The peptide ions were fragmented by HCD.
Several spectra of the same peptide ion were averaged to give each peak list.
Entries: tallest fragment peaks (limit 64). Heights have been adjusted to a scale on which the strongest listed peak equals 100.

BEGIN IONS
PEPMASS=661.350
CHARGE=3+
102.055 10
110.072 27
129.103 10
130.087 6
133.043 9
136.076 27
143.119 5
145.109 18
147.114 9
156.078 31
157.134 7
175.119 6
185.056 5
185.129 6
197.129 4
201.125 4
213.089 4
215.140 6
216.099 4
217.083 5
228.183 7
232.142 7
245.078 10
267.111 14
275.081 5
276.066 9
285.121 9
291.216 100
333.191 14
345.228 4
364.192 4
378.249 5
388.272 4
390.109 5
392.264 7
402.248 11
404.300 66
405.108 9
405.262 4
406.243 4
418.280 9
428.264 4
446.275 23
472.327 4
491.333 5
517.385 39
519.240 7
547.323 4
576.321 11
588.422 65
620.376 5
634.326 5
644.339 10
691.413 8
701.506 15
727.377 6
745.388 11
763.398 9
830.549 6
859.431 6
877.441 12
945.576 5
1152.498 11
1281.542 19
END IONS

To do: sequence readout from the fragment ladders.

With a charge of 3+, the precursor at m/z 661.350 amounts to 1981.028 Da as a neutral molecule.

Reading from the C-terminal end, the y series starts at water plus a proton (19.018):
y1 291.216: +272.198 = K(+144.10)
y2 404.300: +113.084 = L/I
y3 517.385: +113.085 = L/I
y4 588.422: +71.037 = A
y5 701.506: +113.084 = L/I
y6 830.549: +129.043 = E
y7 945.576: +115.027 = D
End of the y ladder to MH+: 1036.46 = residues not identified by this step

b series, N-terminal residue first, counted from a proton (1.007):
b1 232.142: +231.135 = S with the terminal +144.10
b2 333.191: +101.049 = T
b3 446.275: +113.084 = L/I
b(n) 763.398: +317.123 = perhaps M + W (order unknown)
b(n) 877.441: +114.043 = N
b(n) 1152.498: +275.057 = residues not identified by this step
b(n) 1281.542: +129.044 = E

Joining the ladders at b 877.441 and y 945.576: 160.03 = perhaps C + G (order unknown)

Partial sequence: [+144.1021]-STL(317.123 Da)N(160.03 Da)DELALLK[+144.1021]. Read L as L or I.

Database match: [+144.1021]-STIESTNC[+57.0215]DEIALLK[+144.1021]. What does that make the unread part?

The gap of 317.123 is EST, calculated 317.122.
The gap of 160.03 is C[+57.0215], calculated 160.031.
Total: 1981.028 Da calculated, 1981.028 Da from the precursor.

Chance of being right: 99%
Assigned peaks: 291.216 -> y1+, 404.300 -> y2+, 517.385 -> y3+, 588.422 -> y4+, 701.506 -> y5+, 830.549 -> y6+, 945.576 -> y7+, 232.142 -> b1+, 333.191 -> b2+, 446.275 -> b3+, 763.398 -> b6+, 877.441 -> b7+, 1152.498 -> b9+, 1281.542 -> b10+, 428.264 -> b3-H2O+, 644.339 -> b5-H2O+, 745.388 -> b6-H2O+, 859.431 -> b7-H2O+, 418.280 -> a3+, 157.134 -> internal IA-CO, 185.129 -> internal IA, 197.129 -> internal TI-H2O, 215.140 -> internal TI, 216.099 -> internal TN, 217.083 -> internal ES, 245.078 -> internal DE, 275.081 -> internal NC[+57.0215], 276.066 -> internal C[+57.0215]D, 390.109 -> internal NC[+57.0215]D, 405.108 -> internal C[+57.0215]DE, 102.055 -> imm(E), 133.043 -> imm(C(cam)), 145.109 -> tag ion